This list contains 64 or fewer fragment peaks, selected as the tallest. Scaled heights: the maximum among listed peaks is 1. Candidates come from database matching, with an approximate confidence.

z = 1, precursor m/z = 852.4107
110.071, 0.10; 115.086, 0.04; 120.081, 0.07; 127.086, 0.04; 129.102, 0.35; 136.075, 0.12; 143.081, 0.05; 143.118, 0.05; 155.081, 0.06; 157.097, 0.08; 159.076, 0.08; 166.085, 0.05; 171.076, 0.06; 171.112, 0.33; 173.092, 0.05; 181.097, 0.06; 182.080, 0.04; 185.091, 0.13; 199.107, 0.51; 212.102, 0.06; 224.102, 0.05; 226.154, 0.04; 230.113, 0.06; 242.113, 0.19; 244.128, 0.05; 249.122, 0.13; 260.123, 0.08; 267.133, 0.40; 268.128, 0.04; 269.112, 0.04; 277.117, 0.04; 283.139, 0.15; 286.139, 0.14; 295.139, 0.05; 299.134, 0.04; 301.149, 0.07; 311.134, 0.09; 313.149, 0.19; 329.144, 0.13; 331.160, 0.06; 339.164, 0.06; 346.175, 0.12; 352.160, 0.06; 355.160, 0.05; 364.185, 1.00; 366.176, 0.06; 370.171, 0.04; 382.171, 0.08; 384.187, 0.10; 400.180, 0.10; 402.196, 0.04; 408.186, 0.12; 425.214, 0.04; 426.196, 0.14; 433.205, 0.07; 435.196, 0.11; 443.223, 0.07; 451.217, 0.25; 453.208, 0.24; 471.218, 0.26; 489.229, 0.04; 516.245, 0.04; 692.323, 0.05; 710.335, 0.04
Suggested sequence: AATGTSPTF - 99%
Molecular formula: C37H57N9O14
Precursor mass error: +1.1 ppm
Explained intensity: 48%
Backbone bonds with an ion: 7 of 8
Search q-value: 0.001
Protein match: KH homology domain-containing protein 4 (KHDC4, Q7Z7F0)
Residues whose order the peaks leave open: none
Assigned peaks: {"115.086": "a2", "120.081": "imm. F", "143.081": "b2", "166.085": "y1", "212.102": "int(ATG-H2O)", "230.113": "int(ATG)", "242.113": "int(TGT-H2O)", "244.128": "b3", "249.122": "y2-H2O", "260.123": "int(TGT)", "267.133": "y2", "268.128": "int(TSP-H2O)", "283.139": "b4-H2O", "286.139": "int(TSP)", "301.149": "b4", "331.160": "int(ATGT)", "346.175": "y3-H2O", "364.185": "y3", "384.187": "b5-H2O", "402.196": "b5", "433.205": "y4-H2O", "451.217": "y4", "471.218": "b6-H2O", "489.229": "b6", "692.323": "y7-H2O", "710.335": "y7"}

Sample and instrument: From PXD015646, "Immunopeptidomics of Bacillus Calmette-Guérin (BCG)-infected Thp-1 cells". Recorded for this sample: organism: Homo sapiens infected with Mycobacterium bovis BCG; strain: THP-1; material: macrophage-like cells (PMA-differentiated); treatment: infection with BCG-GFP; extract: HLA class I-bound peptides (W6/32 immunoprecipitation); fraction: pooled even HPLC fractions. The workflow contained no protease digestion step. The instrument was Orbitrap Fusion Lumos.